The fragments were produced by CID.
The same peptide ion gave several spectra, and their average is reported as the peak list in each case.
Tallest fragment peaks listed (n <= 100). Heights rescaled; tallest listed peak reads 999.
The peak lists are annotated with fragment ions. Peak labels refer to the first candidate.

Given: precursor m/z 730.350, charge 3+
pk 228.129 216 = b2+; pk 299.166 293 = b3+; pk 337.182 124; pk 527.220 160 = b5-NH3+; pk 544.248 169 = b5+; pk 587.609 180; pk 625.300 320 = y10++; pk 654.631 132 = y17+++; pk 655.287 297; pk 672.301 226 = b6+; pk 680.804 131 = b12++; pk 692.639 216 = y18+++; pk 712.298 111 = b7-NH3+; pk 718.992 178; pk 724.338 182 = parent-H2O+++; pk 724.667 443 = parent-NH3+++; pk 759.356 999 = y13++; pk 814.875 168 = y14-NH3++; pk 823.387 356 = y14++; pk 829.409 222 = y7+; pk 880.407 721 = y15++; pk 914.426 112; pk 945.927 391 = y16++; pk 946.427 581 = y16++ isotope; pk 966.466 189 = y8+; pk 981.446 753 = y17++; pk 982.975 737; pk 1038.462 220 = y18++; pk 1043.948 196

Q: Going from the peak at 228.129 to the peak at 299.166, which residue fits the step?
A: Between the peaks lies a gap of 71.037, matching alanine (A), for which the residue mass is 71.037.

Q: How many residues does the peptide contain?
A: 19 residues long.

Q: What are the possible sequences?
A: LNAMNQGPNPWHVSFSYAR (confidence 0.99)